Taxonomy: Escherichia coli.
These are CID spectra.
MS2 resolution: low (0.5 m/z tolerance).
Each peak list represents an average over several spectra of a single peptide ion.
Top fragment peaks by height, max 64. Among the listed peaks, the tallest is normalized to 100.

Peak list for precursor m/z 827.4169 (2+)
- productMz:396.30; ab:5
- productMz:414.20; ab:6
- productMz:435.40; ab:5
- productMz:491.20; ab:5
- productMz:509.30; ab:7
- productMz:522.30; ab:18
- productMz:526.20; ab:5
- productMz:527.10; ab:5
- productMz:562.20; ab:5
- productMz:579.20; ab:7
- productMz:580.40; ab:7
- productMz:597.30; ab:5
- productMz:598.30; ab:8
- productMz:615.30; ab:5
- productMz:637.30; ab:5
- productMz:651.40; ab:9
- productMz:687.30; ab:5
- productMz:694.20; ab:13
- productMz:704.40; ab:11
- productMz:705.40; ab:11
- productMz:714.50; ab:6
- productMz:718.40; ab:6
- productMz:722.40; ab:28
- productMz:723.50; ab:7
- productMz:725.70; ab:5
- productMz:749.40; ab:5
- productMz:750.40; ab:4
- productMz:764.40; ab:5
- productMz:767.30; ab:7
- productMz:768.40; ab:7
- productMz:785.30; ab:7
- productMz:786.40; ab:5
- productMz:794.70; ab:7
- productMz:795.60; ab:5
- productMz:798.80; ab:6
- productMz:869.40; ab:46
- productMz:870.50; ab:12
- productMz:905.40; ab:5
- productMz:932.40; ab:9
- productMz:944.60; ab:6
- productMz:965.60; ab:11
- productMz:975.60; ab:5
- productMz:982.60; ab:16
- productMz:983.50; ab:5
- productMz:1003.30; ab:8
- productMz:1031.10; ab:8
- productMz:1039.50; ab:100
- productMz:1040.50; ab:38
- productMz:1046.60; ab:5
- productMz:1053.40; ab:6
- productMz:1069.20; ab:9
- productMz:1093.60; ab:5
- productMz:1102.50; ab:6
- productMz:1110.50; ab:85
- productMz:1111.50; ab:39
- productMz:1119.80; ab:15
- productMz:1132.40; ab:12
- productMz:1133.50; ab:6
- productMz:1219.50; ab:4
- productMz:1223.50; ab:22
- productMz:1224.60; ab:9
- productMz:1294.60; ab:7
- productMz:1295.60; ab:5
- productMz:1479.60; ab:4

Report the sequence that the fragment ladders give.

Precursor (2+) at m/z 827.4169: neutral mass 1652.819 Da.

y ions in order from the C-terminus, measured from water plus a proton (19.018):
y(n) 435.40: +416.38 = an unassigned stretch
y(n) 522.30: +86.90 = S
y(n) 651.40: +129.10 = E
y(n) 722.40: +71.00 = A
y(n) 869.40: +147.00 = a gap consistent with F, or M(+15.99)
y(n) 982.60: +113.20 = L/I
y(n) 1039.50: +56.90 = G
y(n) 1110.50: +71.00 = A
y(n) 1223.50: +113.00 = L/I
y(n) 1294.60: +71.10 = A
Intact peptide (MH+) less the final y ion: 359.23 = an unassigned stretch

Start at 1.007 (a proton) and follow the b series from the N-terminus:
b(n) 615.30: +614.29 = an unassigned stretch
b(n) 785.30: +170.00 = possibly A + V, or G + L/I (order not shown)
b(n) 932.40: +147.10 = a gap consistent with F, or M(+15.99)
b(n) 1003.30: +70.90 = A
b(n) 1132.40: +129.10 = E
b(n) 1219.50: +87.10 = S
b(n) 1479.60: +260.10 = possibly E + M, or F + L/I, or L/I + M(+15.99), or P + Y (order not shown)
Interval from the last b ion to the full peptide (MH+ less H2O): 156.22 = R

These steps get as far as [359.23 Da]ALAGL[147.10 Da]AES[260.10 Da]R, leaving the gaps open. Read L as L or I.

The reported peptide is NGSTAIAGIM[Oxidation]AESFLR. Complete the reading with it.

359.23: NGST, 359.144 by calculation
147.10: M[Oxidation], 147.035 by calculation
260.10: FL, 260.152 by calculation
Peptide mass: 1652.819 Da (calculated).

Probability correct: 99%
Peak annotations:
y_3: 435.40
y_4: 522.30
y_5: 651.40
y_6: 722.40
y_7: 869.40
y_8: 982.60
y_9: 1039.50
y_10: 1110.50
y_11: 1223.50
y_12: 1294.60
b_7: 615.30
b_9: 785.30
b_10: 932.40
b_11: 1003.30
b_12: 1132.40
b_13: 1219.50
b_15: 1479.60
y_6-H2O: 704.40
y_6-NH3: 705.40
y_10-NH3: 1093.60
b_5-NH3: 414.20
b_6-H2O: 526.20
b_7-H2O: 597.30
b_7-NH3: 598.30
b_9-H2O: 767.30
b_9-NH3: 768.40
y_6 isotope: 723.50
y_7 isotope: 870.50
y_8 isotope: 983.50
y_9 isotope: 1040.50
y_10 isotope: 1111.50
b_12 isotope: 1133.50
y_11 isotope: 1224.60
y_12 isotope: 1295.60